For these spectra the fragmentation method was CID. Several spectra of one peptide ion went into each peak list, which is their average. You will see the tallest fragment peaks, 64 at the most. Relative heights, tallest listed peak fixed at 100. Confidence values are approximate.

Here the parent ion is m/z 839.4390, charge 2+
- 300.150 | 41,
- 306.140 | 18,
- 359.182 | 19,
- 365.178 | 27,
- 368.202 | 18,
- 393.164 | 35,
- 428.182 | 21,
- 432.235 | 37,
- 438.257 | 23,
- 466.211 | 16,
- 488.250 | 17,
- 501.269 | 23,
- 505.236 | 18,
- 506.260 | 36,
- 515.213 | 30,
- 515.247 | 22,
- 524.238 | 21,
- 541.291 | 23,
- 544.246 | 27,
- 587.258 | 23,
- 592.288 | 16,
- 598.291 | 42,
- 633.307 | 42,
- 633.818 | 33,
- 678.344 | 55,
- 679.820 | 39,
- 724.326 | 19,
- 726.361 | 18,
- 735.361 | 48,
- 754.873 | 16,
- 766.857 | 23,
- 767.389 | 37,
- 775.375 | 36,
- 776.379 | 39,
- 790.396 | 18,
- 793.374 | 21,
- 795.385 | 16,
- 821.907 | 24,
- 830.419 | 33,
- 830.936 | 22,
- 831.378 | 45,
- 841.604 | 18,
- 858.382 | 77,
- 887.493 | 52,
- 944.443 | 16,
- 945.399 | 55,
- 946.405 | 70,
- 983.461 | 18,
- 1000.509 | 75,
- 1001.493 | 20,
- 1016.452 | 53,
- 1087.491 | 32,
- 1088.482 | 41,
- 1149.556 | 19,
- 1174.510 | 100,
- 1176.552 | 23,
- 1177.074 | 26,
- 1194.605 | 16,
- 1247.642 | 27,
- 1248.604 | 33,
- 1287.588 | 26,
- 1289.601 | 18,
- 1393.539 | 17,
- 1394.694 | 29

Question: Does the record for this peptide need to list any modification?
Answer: The answer is no.

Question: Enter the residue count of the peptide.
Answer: Its length is 16 residues.

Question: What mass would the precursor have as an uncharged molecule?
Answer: A neutral mass of 1676.863 Da follows from (m/z − 1.00728) × 2.

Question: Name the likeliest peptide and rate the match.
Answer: VAELAGHDGANLVFHK, confident

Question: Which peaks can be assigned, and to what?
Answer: b3 at 300.150, b6 at 541.291, y12(2+) at 633.307, y12(2+) 13C at 633.818, b7 at 678.344, b8-H2O at 775.375, b8 at 793.374, precursor-H2O(2+) at 830.419, precursor-NH3(2+) at 830.936, y9-NH3 at 983.461, y9 at 1000.509, y11-H2O at 1176.552, y11 at 1194.605, b13 at 1247.642, y12-NH3 at 1248.604, b14 at 1394.694

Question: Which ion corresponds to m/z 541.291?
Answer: m/z 541.291 corresponds to b6, i.e. the first 6 residues (VAELAG), charge 1+.

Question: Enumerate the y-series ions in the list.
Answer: y9, y11 and y12.